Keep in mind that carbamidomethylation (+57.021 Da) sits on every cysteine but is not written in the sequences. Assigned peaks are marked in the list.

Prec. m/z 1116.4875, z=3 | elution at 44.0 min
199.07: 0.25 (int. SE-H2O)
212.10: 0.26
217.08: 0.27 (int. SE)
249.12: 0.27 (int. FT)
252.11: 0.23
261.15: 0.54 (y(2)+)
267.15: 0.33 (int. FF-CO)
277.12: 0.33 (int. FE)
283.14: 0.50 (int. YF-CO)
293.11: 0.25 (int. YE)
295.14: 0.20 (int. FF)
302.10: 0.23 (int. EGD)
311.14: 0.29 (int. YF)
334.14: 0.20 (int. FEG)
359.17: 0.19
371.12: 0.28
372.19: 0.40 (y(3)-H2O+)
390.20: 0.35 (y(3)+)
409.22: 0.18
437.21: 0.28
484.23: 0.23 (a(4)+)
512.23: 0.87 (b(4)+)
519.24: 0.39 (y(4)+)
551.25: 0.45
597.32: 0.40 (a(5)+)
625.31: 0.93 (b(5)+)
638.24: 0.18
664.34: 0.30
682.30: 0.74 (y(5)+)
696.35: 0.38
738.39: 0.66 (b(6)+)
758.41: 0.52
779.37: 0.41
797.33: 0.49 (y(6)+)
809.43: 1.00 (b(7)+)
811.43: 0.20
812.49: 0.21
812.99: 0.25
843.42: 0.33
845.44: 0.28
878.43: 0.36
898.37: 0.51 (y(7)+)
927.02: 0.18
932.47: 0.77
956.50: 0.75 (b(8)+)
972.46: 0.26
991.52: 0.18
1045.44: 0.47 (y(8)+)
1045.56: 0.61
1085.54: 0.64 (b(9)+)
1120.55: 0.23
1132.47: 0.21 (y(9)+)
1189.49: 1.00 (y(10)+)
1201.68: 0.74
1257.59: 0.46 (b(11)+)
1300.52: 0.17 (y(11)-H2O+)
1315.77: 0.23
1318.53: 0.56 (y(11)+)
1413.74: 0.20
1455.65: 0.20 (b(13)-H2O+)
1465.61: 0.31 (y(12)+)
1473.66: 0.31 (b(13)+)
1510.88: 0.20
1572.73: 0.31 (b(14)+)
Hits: {"ICTHILAFEGDSEVYFFEGSFTDYEENK": "very high, 99%"}
Modifications: only the fixed ones
Monoisotopic mass: 3346.4652 Da
Precursor mass error: -7.3 ppm
Matched intensity: 64%
Bond coverage: 20 of 27
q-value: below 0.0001
Protein match: Energy-dependent translational throttle protein EttA (ettA, A5FFT5)
Location: 516-543
Taxon: Flavobacterium johnsoniae
Observed mass: 3346.441 Da
Stretches of unproven order: I1-H4, G10-D11, S12-E13, Y15-F16, N27-K28

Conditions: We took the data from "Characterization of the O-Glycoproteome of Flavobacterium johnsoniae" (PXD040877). The sample material stems from Flavobacterium johnsoniae UW101. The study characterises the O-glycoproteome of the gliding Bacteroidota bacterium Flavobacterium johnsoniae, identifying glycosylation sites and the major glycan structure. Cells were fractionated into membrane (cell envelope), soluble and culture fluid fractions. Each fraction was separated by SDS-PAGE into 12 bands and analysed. The sample: strain: UW101; material: soluble fraction; extract: SDS-PAGE gel bands, trypsin digest. Enzyme used for proteolysis: trypsin. Mass spectrometer used: Orbitrap Fusion Lumos.